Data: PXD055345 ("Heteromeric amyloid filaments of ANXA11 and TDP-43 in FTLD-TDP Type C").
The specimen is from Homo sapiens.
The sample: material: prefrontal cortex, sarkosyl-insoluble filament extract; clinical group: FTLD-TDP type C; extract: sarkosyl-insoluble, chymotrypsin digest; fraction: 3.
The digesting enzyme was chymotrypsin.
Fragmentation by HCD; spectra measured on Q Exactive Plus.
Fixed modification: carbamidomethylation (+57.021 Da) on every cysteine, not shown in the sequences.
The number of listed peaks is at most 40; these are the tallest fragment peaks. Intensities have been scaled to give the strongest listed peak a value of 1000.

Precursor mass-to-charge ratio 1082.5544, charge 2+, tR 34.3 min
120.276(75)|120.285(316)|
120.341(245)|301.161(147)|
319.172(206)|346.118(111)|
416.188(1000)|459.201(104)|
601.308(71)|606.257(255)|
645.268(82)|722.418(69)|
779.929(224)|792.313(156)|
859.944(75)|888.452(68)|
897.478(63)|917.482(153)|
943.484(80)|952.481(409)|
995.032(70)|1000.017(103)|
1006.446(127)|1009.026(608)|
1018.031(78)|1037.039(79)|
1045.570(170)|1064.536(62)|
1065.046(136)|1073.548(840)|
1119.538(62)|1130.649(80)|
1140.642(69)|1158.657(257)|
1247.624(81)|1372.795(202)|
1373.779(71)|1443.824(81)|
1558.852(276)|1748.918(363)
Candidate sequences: {"GSRN(+0.98)GKTSKKITIADCGQLE": "fairly high, 95%"}
Molecular formula: C88H154N28O33S
Explained intensity: 80%
Protein match: Peptidyl-prolyl cis-trans isomerase A (PPIA, P62937)
Protein positions: 146-165
Species: Homo sapiens
Observed mass: 2163.094 Da
Stretches of unproven order: G1-R3, G5-K6, T7-K9, T12-I13
Explained peaks: b4 = 416.188; precursor-H2O++ = 1073.548; b19++ = 1009.026; b18++ = 952.481; y16 = 1748.918; b15 = 1558.852; b11 = 1158.657; y5 = 606.257; b15++ = 779.929; b13 = 1372.795; b10 = 1045.570; y7 = 792.313; b9 = 917.482; b3 = 301.161; y9 = 1006.446; int(CGQ) = 346.118; int(CGQL) = 459.201; b19-H2O++ = 1000.017; y11 = 1247.624; b14 = 1443.824; b18-H2O++ = 943.484; b16++ = 859.944; b6 = 601.308; b11-H2O = 1140.642; b14++ = 722.418; b17++ = 888.452; y10 = 1119.538